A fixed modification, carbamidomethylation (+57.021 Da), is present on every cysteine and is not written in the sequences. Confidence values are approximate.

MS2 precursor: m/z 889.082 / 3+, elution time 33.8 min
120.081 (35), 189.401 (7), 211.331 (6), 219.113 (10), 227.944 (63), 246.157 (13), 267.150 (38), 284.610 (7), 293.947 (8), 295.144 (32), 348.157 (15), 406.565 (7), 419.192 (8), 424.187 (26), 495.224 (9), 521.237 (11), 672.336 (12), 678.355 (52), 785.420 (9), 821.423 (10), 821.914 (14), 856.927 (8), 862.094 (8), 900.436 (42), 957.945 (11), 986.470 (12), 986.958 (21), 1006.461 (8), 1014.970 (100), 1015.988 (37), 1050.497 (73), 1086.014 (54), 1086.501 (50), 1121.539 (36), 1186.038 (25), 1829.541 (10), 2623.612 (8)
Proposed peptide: FFEAAAGGDSAGNDTGQQRLPEAEAR
Est. probability: 0.99
Mods: none
Molecular formula: C111H169N35O42
Intensity explained: 69%
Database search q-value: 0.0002
From protein: Uncharacterized protein MISP3 isoform X1 (Misp3, A0AAX6QGB9)
Residues: 102-127
Taxon: Heterocephalus glaber
Measured neutral mass: 2664.224 Da
Order taken from the database: A11-D14, T15-R19, P21-E24, A25-R26
Peaks accounted for: immonium F at 120.081 | y2+ at 246.157 | a2+ at 267.150 | b2+ at 295.144 | int. FEA at 348.157 | int. FEAA at 419.192 | b3+ at 424.187 | b4+ at 495.224 | y6+ at 672.336 | y12++ at 678.355 | y7+ at 785.420 | y16++ at 856.927 | y17++ at 900.436 | y18++ at 957.945 | y19++ at 986.470 | y20-NH3++ at 1006.461 | y20++ at 1014.970 | y21++ at 1050.497 | y22++ at 1086.014 | y23++ at 1121.539 | y24++ at 1186.038

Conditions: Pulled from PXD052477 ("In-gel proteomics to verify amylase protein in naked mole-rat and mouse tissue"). Species in the dataset: Mus musculus and Heterocephalus glaber. The study asks how naked mole-rat hearts handle glycogen under anoxia and whether amylase protein is present in naked mole-rat and mouse organs. Heart, liver and brain homogenates from both species were separated by SDS-PAGE, and bands in the expected amylase size ranges were excised and analysed by proteomics to verify amylase. Sample details: extract: in-gel tryptic digest. The protease here was trypsin. Acquisition: HCD on Orbitrap Exploris 480.